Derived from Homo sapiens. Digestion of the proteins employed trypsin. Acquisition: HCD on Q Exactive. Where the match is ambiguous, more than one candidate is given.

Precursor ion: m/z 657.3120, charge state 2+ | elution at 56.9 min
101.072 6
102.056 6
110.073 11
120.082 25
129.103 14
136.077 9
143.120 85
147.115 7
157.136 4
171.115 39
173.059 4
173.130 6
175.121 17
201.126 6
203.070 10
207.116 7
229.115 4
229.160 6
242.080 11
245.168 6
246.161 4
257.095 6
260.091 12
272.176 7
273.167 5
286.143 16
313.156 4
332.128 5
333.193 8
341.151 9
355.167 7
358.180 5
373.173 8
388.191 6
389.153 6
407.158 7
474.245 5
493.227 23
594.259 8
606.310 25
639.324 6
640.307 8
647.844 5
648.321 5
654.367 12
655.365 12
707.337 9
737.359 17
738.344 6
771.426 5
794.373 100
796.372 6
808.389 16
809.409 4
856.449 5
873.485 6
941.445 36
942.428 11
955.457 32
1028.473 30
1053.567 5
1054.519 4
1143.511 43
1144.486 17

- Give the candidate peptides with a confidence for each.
  * DGSVFTLC[Carbamidomethyl]QMR, 0.99

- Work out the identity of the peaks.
  175.121: y1+; 594.259: y4+; 707.337: y5+; 808.389: y6+; 955.457: y7+; 1054.519: y8+; 173.059: b2+; 260.091: b3+; 242.080: b3-H2O+; 341.151: b4-H2O+; 101.072: immonium Q; 120.082: immonium F